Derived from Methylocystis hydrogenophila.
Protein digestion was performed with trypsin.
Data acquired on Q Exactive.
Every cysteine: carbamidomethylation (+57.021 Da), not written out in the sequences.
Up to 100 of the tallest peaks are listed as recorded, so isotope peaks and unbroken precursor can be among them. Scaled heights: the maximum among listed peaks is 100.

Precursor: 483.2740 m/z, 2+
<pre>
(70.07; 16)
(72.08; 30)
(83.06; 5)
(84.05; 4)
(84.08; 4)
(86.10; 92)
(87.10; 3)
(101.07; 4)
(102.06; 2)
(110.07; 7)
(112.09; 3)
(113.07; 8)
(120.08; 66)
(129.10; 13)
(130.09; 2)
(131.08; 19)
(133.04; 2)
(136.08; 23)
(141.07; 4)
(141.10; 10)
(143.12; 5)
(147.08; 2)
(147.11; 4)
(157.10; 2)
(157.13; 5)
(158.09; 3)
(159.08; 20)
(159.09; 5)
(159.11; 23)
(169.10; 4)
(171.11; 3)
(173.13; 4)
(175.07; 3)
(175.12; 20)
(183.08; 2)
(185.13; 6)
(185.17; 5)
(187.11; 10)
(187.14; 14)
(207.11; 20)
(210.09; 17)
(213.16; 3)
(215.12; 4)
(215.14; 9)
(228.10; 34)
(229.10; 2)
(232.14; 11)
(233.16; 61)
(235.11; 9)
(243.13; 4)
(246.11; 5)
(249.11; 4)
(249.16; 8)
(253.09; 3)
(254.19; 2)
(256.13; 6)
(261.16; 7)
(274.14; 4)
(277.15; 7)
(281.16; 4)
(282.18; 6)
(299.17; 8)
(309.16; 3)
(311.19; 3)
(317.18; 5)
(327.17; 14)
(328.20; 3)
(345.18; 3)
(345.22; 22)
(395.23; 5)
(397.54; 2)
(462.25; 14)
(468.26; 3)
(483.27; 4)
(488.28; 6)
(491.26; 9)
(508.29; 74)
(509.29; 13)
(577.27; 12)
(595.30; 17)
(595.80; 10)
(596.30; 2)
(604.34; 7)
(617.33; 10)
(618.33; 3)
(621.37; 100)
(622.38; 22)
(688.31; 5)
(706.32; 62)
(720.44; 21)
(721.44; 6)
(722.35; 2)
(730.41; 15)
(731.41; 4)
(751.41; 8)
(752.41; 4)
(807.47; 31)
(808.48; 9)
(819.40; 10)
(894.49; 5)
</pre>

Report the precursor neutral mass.
Computed: 964.533 Da. Method: (m/z − 1.00728) × 2.

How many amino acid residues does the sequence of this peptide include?
It has 9 residues.

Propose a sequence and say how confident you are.
ASSVLYLGR
Confidence in the match: 0.99
Lower-ranked matches: n/a

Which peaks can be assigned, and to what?
621.37: y5+, 86.10: imm L/I, 508.29: y4+, 228.10: b3-H2O+, 807.47: y7+, 72.08: imm V, 136.08: imm Y, 159.11: internal-SV-CO, 622.38: y5+ isotope, 345.22: y3+, 720.44: y6+, 175.12: y1+, 159.08: b2+, 131.08: a2+, 327.17: b4-H2O+, 509.29: y4+ isotope, 232.14: y2+, 187.11: internal-SV, 491.26: y4-NH3+, 808.48: y7+ isotope, 249.16: internal-LY-CO, 604.34: y5-NH3+, 277.15: internal-LY, 721.44: y6+ isotope, 256.13: internal-SSV-H2O, 395.23: y7-H2O++, 246.11: b3+, 317.18: a4+, 185.17: internal-VL-CO, 143.12: internal-LG-CO, 141.07: b2-H2O+, 274.14: internal-SSV, 215.12: y2-NH3+, 169.10: internal-SV-H2O, 311.19: y5++, 213.16: internal-VL, 158.09: y1-NH3+, 345.18: b4+, 171.11: internal-LG, 87.10: imm L/I isotope, 328.20: y3-NH3+, 112.09: imm R-NH3, 175.07: internal-SS, 229.10: b3-H2O+ isotope, 147.08: internal-SS-CO

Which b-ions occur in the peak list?
b2, b3 and b4.

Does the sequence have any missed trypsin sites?
No missed cleavages.

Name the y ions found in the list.
y1, y2, y3, y4, y5, y6 and y7.

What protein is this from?
Glutamine--fructose-6-phosphate aminotransferase [isomerizing] (glmS, A0ABX6EL91, Methylocystis rosea), residues 463 to 471.